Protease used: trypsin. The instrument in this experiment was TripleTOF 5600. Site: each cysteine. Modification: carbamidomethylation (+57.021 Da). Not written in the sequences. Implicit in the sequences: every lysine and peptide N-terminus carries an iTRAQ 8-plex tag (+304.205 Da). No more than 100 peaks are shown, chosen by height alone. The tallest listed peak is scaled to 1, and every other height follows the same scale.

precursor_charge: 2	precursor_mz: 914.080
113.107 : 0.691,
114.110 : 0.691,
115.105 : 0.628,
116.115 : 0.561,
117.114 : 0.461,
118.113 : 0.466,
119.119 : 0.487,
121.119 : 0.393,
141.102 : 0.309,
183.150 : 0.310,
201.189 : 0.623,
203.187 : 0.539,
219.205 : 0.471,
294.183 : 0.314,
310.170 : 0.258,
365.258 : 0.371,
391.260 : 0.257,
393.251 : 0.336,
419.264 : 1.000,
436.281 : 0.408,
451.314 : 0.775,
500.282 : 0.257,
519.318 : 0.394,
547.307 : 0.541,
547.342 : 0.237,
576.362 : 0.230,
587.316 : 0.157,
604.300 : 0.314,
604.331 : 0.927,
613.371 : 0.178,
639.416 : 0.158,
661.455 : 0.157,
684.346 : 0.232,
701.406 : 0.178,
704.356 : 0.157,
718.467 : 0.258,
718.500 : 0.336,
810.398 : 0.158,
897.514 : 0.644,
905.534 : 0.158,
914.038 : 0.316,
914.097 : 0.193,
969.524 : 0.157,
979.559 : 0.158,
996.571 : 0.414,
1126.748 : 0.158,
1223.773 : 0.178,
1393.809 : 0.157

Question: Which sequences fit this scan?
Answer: NQGPPVVLGPIK - 99%

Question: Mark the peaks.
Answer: {"419.264": "b1+", "604.331": "b3+", "451.314": "y1+", "113.107": "reporter ion", "114.110": "reporter ion", "897.514": "b6+", "115.105": "reporter ion", "116.115": "reporter ion", "547.307": "b2+", "119.119": "reporter ion", "118.113": "reporter ion", "117.114": "reporter ion", "996.571": "b7+", "519.318": "a2+", "121.119": "reporter ion", "718.467": "y4+", "391.260": "a1+", "684.346": "b4-NH3+", "1223.773": "y9+", "905.534": "precursor-NH3++", "979.559": "b7-NH3+", "1126.748": "y8+", "587.316": "b3-NH3+", "661.455": "y3+"}

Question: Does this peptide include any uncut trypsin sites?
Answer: No missed sites.

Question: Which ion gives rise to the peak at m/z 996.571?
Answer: That peak, m/z 996.571, is b7+: the first 7 residues (NQGPPVV), charge 1+.

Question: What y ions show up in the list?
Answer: y1, y3, y4, y8 and y9.

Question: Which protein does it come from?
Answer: Microtubule-associated protein 6 (Map6, Q63560), residues 875 to 886.